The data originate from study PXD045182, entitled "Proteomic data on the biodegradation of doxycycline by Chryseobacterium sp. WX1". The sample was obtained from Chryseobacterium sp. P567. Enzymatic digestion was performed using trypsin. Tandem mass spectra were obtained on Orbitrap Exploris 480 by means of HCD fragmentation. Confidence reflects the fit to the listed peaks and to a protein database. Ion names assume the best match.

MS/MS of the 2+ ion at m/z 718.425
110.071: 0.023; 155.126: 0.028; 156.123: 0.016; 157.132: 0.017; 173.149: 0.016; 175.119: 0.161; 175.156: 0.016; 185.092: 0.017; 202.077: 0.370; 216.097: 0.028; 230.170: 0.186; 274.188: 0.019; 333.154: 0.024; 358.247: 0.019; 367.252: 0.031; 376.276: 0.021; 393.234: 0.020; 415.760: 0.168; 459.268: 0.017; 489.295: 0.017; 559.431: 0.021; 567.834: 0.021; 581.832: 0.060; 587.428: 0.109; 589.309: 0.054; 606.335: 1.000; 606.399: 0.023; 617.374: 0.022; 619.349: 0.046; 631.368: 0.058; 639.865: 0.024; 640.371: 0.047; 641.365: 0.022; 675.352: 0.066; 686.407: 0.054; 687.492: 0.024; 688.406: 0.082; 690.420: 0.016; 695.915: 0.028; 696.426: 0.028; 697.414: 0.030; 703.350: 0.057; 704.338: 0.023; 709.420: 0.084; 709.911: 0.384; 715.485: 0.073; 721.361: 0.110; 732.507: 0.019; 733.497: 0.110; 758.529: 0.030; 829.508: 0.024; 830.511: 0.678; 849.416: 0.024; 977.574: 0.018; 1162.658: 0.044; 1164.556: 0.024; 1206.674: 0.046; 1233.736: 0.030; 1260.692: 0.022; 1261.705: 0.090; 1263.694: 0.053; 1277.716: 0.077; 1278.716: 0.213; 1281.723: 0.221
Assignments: y1 +R 175.119; y2 +V 274.188; y4 +GQ 459.268; y5 +F 606.335; y6 +N[Deamidated] 721.361; y7 +Q 849.416; b1 +[TMT6plex]-K[TMT6plex] 587.428; b2 +Q 715.485; b3 +N[Deamidated] 830.511; b4 +F 977.574; b4(2+) 489.295; b6 +GQ 1162.658; b6(2+) 581.832; b7(2+) +V 631.368; y5-NH3 589.309; y6-NH3 704.338; a1 559.431; a2 687.492; p-H2O(2+) 709.420; p-NH3(2+) 709.911; internal FGQ 333.154; whole tag 230.170
Ranking:
- [TMT6plex]-K[TMT6plex]QN[Deamidated]FGQVR (99%)
Intensity explained: 58%
Bond coverage: 6 of 7
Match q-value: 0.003
Measured neutral mass: 1434.835 Da
Residues whose order the peaks leave open: G5-Q6